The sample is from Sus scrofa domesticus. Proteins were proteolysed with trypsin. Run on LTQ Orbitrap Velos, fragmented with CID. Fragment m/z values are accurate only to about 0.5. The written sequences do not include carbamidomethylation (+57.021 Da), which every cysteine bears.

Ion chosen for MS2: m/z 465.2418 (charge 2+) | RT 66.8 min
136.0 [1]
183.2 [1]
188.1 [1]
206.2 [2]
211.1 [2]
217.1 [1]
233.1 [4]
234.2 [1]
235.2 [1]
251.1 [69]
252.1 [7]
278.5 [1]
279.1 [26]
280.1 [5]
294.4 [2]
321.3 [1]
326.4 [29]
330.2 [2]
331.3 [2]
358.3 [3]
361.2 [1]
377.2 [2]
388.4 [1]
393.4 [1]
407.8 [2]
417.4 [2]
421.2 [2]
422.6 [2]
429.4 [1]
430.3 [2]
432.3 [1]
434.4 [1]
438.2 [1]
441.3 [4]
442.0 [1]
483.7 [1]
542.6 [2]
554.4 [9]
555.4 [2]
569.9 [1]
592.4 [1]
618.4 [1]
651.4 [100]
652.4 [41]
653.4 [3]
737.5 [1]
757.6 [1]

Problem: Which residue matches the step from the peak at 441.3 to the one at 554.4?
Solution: The spacing of 113.1 matches leucine or isoleucine (L/I), whose residue mass is 113.1.

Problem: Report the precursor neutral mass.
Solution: 928.469 Da, from (m/z − 1.00728) × 2.

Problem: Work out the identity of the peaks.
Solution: 251.1 a2 | 279.1 b2 | 326.4 y5++ | 358.3 b3-H2O | 407.8 y6++ | 441.3 y3 | 554.4 y4 | 555.4 y4 13C | 651.4 y5 | 652.4 y5 13C

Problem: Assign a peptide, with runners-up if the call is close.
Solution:
1) DYPIFFK 0.99